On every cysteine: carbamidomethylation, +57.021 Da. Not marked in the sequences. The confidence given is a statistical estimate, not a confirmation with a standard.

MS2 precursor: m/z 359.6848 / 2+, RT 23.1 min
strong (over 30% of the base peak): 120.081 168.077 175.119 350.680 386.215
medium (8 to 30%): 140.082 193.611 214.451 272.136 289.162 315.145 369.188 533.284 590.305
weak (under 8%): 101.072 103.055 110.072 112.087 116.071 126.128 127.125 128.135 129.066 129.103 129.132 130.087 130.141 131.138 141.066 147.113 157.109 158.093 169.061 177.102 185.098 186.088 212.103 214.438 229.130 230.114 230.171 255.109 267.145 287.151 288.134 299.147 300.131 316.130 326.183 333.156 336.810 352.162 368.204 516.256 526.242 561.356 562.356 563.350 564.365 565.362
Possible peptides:
#1 AGGFPNR - 75%
#2 NAFPGGR - 25%
Precursor neutral mass: 717.355 Da
Marked peaks (best match):
* 386.22 = y3+
* 120.08 = immonium F
* 175.12 = y1+
* 168.08 = b3-H2O+
* 350.68 = prec-H2O++
* 289.16 = y2+
* 533.28 = y4+
* 590.31 = y5+
* 369.19 = y3-NH3+
* 315.15 = b4-H2O+
* 272.14 = y2-NH3+
* 158.09 = a3+
* 212.10 = int. PN
* 186.09 = b3+
* 368.20 = y3-H2O+
* 101.07 = a2+
* 112.09 = immonium R-NH3
* 333.16 = b4+
* 516.26 = y4-NH3+
* 526.24 = b6-H2O+
* 129.07 = b2+
* 157.11 = y1-H2O+
* 267.15 = y4++

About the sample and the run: Recorded for this sample: material: SDS-PAGE gel band of immunoprecipitate; treatment: immunoprecipitation with monoclonal antibody; extract: antibody pull-down, in-gel digest. The digestion used trypsin. Fragmentation technique: HCD.